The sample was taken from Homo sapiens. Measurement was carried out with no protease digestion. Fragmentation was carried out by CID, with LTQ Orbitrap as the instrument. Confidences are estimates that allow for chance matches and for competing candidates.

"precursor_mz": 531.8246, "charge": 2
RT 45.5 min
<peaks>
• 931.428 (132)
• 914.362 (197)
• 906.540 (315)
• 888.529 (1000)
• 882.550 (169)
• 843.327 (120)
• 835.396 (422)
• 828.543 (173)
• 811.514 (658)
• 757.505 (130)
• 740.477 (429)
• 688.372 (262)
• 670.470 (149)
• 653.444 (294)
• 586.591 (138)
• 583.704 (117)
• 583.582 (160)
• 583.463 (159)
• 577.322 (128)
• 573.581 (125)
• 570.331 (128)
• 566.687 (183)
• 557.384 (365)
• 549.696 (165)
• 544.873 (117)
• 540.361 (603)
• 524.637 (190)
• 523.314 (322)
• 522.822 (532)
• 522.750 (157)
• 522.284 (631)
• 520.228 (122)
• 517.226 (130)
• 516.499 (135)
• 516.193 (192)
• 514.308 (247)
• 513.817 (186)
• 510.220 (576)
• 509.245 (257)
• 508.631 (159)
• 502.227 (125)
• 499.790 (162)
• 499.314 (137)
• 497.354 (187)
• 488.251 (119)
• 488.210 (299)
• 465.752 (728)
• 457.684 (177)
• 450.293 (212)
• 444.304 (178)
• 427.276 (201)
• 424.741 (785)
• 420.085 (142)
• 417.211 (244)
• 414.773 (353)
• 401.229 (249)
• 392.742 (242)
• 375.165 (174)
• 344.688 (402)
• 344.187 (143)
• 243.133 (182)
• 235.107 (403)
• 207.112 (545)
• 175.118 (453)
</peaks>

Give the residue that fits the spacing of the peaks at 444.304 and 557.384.
The gap is 113.080, which matches leucine or isoleucine (L/I), residue mass 113.084.

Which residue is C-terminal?
R (arginine).

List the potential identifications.
YAASIIIRR
P(correct): 0.99

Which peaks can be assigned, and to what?
175.118 y1, 207.112 a2, 235.107 b2, 375.165 b4-H2O, 414.773 y7²⁺, 427.276 y3-NH3, 444.304 y3, 450.293 y8²⁺, 488.251 b5-H2O, 522.822 prec-H2O²⁺, 523.314 prec-NH3²⁺, 540.361 y4-NH3, 557.384 y4, 653.444 y5-NH3, 670.470 y5, 740.477 y6-NH3, 757.505 y6, 811.514 y7-NH3, 828.543 y7, 882.550 y8-NH3, 888.529 b8

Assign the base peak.
The m/z 888.529 peak is b8, meaning the first 8 residues (YAASIIIR), charge 1+.

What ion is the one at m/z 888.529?
m/z 888.529 is labelled b8, which refers to the first 8 residues (YAASIIIR), charge 1+.

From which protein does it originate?
Adenosine kinase (ADK, P55263), residues 342 to 350.

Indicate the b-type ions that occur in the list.
b2 and b8.